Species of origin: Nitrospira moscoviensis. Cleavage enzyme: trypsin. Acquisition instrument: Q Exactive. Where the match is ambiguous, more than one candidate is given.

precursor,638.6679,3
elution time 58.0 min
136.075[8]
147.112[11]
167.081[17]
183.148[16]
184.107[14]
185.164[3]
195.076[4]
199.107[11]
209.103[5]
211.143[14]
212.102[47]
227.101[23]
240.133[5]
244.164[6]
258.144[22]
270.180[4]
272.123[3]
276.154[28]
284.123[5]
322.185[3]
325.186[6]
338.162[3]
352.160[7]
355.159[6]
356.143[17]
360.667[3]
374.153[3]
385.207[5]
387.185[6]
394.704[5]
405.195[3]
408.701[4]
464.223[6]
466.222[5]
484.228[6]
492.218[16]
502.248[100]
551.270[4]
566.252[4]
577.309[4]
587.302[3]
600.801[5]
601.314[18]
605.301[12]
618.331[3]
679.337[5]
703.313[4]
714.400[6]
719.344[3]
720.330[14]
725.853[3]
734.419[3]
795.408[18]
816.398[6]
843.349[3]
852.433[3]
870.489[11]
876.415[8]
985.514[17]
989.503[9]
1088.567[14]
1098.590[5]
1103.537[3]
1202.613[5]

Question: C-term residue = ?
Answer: Lysine, written K.

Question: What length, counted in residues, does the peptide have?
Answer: Its length is 18 residues.

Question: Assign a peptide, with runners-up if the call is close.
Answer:
1) LPNPGEAHIN(deam)GVIVPEEK	99%

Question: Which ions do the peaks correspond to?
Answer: 147.112: y1, 276.154: y2, 405.195: y3, 502.248: y4, 601.314: y5, 714.400: y6, 870.489: y8, 985.514: y9, 1098.590: y10, 618.331: y11++, 795.408: y15++, 852.433: y16++, 211.143: b2, 325.186: b3, 679.337: b7, 816.398: b8, 408.701: b8++, 551.270: b11++, 600.801: b12++, 258.144: y2-H2O, 387.185: y3-H2O, 183.148: a2, 184.107: PN-CO internal, 199.107: PE-CO internal, 209.103: AH internal, 212.102: PN internal, 227.101: PE internal, 270.180: GVI internal, 272.123: N(deam)GV internal, 284.123: PGE internal, 322.185: AHI internal, 355.159: PGEA internal, 356.143: PEE internal, 385.207: IN(deam)GV internal, 492.218: PGEAH internal, 566.252: PNPGEA internal, 605.301: PGEAHI internal

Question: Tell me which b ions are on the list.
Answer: b2, b3, b7, b8, b11 and b12.